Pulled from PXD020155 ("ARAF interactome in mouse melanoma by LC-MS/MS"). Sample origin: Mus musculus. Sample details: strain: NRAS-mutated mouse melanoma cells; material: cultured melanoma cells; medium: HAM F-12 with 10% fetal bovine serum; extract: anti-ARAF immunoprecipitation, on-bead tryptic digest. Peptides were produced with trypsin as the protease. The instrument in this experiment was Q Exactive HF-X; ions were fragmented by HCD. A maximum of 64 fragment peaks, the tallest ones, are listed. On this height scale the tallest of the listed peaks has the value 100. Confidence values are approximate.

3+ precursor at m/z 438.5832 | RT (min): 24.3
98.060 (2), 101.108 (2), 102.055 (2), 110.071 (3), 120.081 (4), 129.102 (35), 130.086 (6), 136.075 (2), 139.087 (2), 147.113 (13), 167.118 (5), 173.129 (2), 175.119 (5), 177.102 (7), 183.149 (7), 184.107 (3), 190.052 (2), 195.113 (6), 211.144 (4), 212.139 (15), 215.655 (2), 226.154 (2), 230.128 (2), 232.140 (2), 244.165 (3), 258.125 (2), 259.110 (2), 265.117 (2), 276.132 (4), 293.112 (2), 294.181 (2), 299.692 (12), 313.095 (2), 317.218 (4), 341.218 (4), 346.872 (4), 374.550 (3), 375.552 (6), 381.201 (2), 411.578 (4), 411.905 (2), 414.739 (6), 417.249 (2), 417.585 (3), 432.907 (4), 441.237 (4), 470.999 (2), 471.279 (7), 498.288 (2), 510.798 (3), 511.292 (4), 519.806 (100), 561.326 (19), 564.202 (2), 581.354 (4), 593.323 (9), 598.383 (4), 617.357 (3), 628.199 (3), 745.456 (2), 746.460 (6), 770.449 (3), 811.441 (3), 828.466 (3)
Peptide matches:
- KM[+15.9949]PLTEPLRGR | firm, 99%
Calculated mass: 1312.7285 Da | Share of listed intensity explained: 59% | Backbone bonds with an ion: 7 of 10 | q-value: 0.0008 | From protein: E3 ubiquitin-protein ligase MYCBP2 (Mycbp2, Q7TPH6) | Position in protein: 2957-2967 | Residues whose order the peaks leave open: T5-E6, P7-R9
Fragment matches:
a1: 101.11
imm. E: 102.06
y1: 175.12
internal-PL-CO: 183.15
internal-PL: 211.14
b2-CH4SO: 212.14
y2: 232.14
b2-H2O: 258.13
b2-NH3: 259.11
y5++: 299.69
y9+++: 346.87
y7++: 414.74
prec-CH4SO+++: 417.25
prec-CH4SO+++ iso1: 417.59
prec-NH3+++: 432.91
internal-PLTE: 441.24
y8++: 471.28
y9-H2O++: 510.80
y9-NH3++: 511.29
y9++: 519.81
y10-CH4SO++: 561.33
y5-NH3: 581.35
y10++: 593.32
y5: 598.38
y7-NH3: 811.44
y7: 828.47